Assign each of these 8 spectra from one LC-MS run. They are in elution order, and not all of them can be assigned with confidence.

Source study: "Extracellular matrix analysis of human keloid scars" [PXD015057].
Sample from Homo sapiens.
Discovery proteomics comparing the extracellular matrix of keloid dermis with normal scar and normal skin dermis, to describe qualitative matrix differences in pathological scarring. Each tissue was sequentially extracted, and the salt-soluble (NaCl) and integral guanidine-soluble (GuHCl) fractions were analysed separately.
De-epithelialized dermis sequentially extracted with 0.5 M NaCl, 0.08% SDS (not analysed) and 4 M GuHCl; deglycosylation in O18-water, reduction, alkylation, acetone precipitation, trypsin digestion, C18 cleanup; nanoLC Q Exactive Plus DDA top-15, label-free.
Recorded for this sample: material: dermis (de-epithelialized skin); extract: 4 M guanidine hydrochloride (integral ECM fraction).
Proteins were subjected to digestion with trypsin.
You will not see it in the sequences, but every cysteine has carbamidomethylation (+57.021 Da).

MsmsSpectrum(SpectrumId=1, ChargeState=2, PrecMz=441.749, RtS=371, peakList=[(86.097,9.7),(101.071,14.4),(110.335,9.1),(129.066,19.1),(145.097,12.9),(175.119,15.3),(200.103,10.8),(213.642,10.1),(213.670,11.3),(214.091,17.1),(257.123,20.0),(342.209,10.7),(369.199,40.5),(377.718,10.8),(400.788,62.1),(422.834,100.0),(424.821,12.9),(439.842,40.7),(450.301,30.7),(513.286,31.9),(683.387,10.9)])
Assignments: 175.12 is y1, 513.29 is y4, 683.39 is y6, 377.72 is y7(2+), 129.07 is b2, 200.10 is b3, 257.12 is b4, 369.20 is y7-17(2+), 101.07 is a2, 86.10 is immonium L/I
Putative peptide: GAAGIKGH[+15.9949]R
Match probability: 0.35
Other candidates: anything else (0.65)

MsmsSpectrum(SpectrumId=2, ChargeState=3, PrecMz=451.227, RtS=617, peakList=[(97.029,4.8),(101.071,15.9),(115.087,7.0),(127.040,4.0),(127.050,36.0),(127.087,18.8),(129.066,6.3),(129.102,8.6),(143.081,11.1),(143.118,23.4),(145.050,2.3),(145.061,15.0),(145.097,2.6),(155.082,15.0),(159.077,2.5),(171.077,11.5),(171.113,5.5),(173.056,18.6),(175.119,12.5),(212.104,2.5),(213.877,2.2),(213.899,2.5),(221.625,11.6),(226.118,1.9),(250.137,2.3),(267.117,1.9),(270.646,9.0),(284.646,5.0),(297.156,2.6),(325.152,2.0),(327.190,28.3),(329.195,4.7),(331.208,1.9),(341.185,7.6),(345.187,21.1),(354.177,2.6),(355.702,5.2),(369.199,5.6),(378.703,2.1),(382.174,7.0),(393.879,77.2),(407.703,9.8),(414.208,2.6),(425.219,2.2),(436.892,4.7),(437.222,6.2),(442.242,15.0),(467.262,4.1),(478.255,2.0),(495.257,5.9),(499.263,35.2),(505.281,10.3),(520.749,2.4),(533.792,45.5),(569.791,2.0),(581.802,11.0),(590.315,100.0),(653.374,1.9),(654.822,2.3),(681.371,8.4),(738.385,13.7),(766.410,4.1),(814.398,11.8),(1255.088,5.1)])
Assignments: 175.12 is y1, 345.19 is y3, 442.24 is y4, 221.63 is y4(2+), 499.26 is y5, 250.14 is y5(2+), 505.28 is y10(2+), 533.79 is y11(2+), 590.32 is y12(2+), 393.88 is y12(3+), 173.06 is b2, 425.22 is y4-17, 581.80 is y12-17(2+), 145.06 is a2, 127.09 is int GP-28, 143.08 is int P[+15.9949]G-28, 143.12 is int IG-28, 155.08 is int GP, 171.08 is int P[+15.9949]G, 171.11 is int IG, 325.15 is int GPP[+15.9949]G, 414.21 is int P[+15.9949]GSR
Putative peptide: GDP[+15.9949]GSRGPIGPP[+15.9949]GR
Match probability: 0.70
Other candidates: anything else (0.30)

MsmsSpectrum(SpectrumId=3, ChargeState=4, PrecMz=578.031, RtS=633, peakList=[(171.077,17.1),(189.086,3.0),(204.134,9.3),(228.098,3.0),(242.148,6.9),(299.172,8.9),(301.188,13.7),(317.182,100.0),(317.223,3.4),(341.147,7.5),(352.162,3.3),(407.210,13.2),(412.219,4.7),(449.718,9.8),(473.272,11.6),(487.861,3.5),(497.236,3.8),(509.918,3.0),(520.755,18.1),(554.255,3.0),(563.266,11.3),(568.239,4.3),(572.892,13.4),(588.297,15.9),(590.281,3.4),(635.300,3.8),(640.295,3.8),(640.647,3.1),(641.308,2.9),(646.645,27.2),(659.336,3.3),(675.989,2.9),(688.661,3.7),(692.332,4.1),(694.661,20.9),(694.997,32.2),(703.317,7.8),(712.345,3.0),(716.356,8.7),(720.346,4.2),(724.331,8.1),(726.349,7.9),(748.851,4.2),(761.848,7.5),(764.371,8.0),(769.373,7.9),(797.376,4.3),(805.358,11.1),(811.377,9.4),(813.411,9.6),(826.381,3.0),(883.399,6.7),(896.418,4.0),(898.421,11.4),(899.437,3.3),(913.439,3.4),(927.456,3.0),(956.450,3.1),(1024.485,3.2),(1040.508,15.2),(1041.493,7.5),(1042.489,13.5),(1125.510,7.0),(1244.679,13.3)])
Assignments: 204.13 is y2, 317.18 is y3, 473.27 is y5, 588.30 is y6, 659.34 is y7, 716.36 is y8, 813.41 is y9, 407.21 is y9(2+), 927.46 is y11, 1040.51 is y12, 520.76 is y12(2+), 646.65 is y21(3+), 1041.49 is y23(2+), 694.66 is y23(3+), 635.30 is b14(2+), 720.35 is b16(2+), 748.85 is b17(2+), 797.38 is b18(2+), 299.17 is y3-18, 726.35 is y16-18(2+), 171.08 is int P[+15.9949]G, 228.10 is int P[+15.9949]GG, 242.15 is int P[+15.9949]K, 341.15 is int PGAD, 412.22 is int P[+15.9949]GP[+15.9949]K, 497.24 is int PGADGV, 695.00 is y23(3+) isotope
Putative peptide: GGLGSP[+15.9949]GP[+15.9949]KGDKGEP[+15.9949]GGPGADGVP[+15.9949]GK
Match probability: 0.35
Other candidates: anything else (0.65)

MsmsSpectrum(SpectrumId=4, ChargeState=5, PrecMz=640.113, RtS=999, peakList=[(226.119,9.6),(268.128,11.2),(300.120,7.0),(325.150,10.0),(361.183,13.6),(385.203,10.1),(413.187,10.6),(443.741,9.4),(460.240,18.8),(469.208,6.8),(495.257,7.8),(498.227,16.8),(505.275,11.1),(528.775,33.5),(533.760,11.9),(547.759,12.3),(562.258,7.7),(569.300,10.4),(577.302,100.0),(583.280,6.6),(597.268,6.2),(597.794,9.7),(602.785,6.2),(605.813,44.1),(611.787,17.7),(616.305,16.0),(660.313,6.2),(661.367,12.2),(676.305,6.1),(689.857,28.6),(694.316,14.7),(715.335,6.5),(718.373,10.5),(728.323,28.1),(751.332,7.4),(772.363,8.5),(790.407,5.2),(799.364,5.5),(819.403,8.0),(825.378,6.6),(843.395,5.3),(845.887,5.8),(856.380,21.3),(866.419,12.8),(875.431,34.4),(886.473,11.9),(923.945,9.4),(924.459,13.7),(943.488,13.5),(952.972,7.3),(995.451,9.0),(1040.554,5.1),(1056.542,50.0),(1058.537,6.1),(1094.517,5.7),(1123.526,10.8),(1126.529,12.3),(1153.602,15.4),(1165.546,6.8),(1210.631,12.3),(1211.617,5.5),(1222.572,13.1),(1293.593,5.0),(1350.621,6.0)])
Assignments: no ion series assigned
Putative peptide: unknown

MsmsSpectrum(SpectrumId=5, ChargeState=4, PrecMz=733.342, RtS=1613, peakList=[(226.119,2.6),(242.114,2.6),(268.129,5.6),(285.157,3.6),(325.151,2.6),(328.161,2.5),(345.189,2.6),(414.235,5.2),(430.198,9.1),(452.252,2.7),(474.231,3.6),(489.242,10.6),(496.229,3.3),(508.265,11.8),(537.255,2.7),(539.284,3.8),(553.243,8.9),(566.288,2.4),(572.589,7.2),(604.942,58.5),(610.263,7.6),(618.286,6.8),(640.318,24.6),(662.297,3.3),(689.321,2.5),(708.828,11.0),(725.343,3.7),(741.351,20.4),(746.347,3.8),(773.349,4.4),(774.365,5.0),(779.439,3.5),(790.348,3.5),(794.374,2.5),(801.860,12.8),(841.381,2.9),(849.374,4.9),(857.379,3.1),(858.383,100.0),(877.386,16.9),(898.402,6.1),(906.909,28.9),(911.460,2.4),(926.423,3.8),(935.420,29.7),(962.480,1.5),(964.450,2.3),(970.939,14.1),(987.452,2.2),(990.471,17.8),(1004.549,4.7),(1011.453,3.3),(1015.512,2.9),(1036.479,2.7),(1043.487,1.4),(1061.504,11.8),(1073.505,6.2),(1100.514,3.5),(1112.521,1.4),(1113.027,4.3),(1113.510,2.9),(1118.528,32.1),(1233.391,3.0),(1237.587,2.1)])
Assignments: 345.19 is y3, 489.24 is y5, 618.29 is y6, 689.32 is y7, 746.35 is y8, 430.20 is y9(2+), 987.45 is y11, 708.83 is y15(2+), 773.35 is y16(2+), 801.86 is y17(2+), 858.38 is y18(2+), 572.59 is y18(3+), 906.91 is y19(2+), 604.94 is y19(3+), 935.42 is y20(2+), 970.94 is y21(2+), 1112.52 is y24(2+), 774.37 is y25(3+), 268.13 is b3, 325.15 is b4, 553.24 is b6, 610.26 is b7, 877.39 is b10, 990.47 is b11, 1061.50 is b12, 1118.53 is b13, 1036.48 is b23(2+), 328.16 is y3-17, 841.38 is y9-18, 849.37 is y18-18(2+), 898.40 is y19-17(2+), 926.42 is y20-18(2+), 1043.49 is b12-18, 1100.51 is b13-18, 962.48 is a11, 226.12 is int AGP, 242.11 is int GAP[+15.9949], 452.25 is int PP[+15.9949]GLA
Putative peptide: GPP[+15.9949]GPMGPP[+15.9949]GLAGPP[+15.9949]GESGREGAP[+15.9949]GAEGSP[+15.9949]GR
Match probability: 0.70
Other candidates: anything else (0.30)

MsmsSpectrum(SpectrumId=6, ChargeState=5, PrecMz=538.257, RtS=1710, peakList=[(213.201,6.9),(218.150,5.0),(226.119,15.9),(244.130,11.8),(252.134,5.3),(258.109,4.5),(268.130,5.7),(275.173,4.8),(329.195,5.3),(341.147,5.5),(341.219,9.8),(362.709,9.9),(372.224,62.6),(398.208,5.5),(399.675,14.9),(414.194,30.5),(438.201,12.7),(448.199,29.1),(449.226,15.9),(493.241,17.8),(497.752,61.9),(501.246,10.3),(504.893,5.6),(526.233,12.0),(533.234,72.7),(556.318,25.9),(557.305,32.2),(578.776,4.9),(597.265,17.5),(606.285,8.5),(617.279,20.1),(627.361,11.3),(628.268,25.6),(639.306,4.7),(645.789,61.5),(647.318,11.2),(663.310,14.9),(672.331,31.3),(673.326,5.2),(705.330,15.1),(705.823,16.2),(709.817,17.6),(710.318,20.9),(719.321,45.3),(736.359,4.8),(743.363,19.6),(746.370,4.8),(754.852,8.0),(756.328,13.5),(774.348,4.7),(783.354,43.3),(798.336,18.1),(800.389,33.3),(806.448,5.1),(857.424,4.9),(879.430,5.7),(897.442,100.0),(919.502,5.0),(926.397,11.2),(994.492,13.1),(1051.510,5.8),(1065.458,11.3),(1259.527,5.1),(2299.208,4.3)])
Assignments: 218.15 is y2, 275.17 is y3, 372.22 is y4, 557.31 is y6, 672.33 is y7, 743.36 is y8, 800.39 is y9, 897.44 is y10, 449.23 is y10(2+), 994.49 is y11, 497.75 is y11(2+), 1051.51 is y12, 756.33 is b8, 926.40 is b10, 597.27 is b13(2+), 645.79 is b14(2+), 709.82 is b16(2+), 783.35 is b17(2+), 879.43 is y10-18, 774.35 is b17-18(2+), 226.12 is int QP, 252.13 is int GPP, 268.13 is int P[+15.9949]GP, 341.15 is int PGAD, 438.20 is int P[+15.9949]GPP[+15.9949]G, 493.24 is int PP[+15.9949]GPAG, 501.25 is int PAGFAG, 628.27 is int P[+15.9949]GDRGE, 710.32 is b16(2+) isotope
Putative peptide: GAP[+15.9949]GDRGEP[+15.9949]GPP[+15.9949]GPAGFAGPPGADGQPGAK
Match probability: 0.55
Other candidates: anything else (0.45)

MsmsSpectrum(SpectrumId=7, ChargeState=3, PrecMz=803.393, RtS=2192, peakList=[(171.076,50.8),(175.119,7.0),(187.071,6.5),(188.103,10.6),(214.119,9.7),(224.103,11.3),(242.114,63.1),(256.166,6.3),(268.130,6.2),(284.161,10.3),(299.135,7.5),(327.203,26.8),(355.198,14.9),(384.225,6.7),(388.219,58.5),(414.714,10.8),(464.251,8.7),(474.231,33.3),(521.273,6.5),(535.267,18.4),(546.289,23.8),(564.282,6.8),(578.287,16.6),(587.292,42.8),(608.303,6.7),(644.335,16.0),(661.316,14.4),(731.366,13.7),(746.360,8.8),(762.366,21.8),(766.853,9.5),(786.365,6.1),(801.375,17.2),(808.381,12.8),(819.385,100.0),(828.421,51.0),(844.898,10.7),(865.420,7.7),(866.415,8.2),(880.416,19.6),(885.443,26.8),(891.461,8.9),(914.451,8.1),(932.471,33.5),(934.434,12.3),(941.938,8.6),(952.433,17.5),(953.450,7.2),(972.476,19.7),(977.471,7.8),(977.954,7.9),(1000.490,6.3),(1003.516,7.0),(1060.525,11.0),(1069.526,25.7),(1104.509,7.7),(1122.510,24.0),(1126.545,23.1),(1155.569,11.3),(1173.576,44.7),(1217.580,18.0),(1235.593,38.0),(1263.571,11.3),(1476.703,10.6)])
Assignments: 388.22 is y4, 546.29 is y6, 661.32 is y7, 762.37 is y8, 819.39 is y9, 932.47 is y10, 1003.52 is y11, 1060.53 is y12, 1173.58 is y13, 587.29 is y13(2+), 187.07 is b2, 808.38 is b9, 952.43 is b11, 1122.51 is b13, 1235.59 is b14, 1476.70 is b17, 801.38 is y9-18, 914.45 is y10-18, 1155.57 is y13-18, 578.29 is y13-18(2+), 934.43 is b11-18, 1104.51 is b13-18, 1217.58 is b14-18, 171.08 is int P[+15.9949]G, 242.11 is int P[+15.9949]GA, 268.13 is int GPP[+15.9949], 284.16 is int P[+15.9949]GL, 355.20 is int LP[+15.9949]GA, 464.25 is int PP[+15.9949]GPV, 521.27 is int PP[+15.9949]GPVG
Putative peptide: GETGPP[+15.9949]GPVGSP[+15.9949]GLP[+15.9949]GAIGTDGTP[+15.9949]GAK
Match probability: 0.65
Other candidates: anything else (0.35)

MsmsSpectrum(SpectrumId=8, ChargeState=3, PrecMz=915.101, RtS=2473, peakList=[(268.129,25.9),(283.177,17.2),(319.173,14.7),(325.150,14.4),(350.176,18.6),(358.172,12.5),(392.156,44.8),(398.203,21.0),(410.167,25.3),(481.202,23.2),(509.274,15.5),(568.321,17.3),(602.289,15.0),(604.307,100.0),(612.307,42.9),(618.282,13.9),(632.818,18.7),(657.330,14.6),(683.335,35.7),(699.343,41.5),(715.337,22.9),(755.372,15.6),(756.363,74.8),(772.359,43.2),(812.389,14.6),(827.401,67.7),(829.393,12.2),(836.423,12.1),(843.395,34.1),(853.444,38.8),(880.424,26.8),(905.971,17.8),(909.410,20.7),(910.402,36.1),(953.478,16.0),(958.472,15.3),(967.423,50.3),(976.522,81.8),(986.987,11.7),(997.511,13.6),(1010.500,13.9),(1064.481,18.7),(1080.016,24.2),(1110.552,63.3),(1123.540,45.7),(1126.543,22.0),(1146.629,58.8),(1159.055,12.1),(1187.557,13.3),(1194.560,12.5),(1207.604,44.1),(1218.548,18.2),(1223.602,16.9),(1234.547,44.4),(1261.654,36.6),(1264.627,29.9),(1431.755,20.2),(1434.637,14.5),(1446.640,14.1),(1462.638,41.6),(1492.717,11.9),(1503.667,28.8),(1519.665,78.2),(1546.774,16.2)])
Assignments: 319.17 is y3, 602.29 is y6, 699.34 is y7, 350.18 is y7(2+), 756.36 is y8, 827.40 is y9, 997.51 is y11, 1110.55 is y12, 1207.60 is y13, 604.31 is y13(2+), 1264.63 is y14, 632.82 is y14(2+), 1492.72 is y16, 880.42 is y19(2+), 986.99 is y21(2+), 1080.02 is y23(2+), 1123.54 is y24(2+), 1159.06 is y25(2+), 1187.56 is y26(2+), 1194.56 is b13, 410.17 is b5-17, 481.20 is b6-17, 910.40 is b10-17, 967.42 is b11-17, 1064.48 is b12-17, 1234.55 is b14-17, 1462.64 is b16-17, 1519.67 is b17-17, 268.13 is int GPP[+15.9949], 325.15 is int GPP[+15.9949]G, 509.27 is int PP[+15.9949]GLAG
Putative peptide: QGPSGASGERGPP[+15.9949]GPMGPP[+15.9949]GLAGPPGESGR
Match probability: 0.70
Other candidates: anything else (0.30)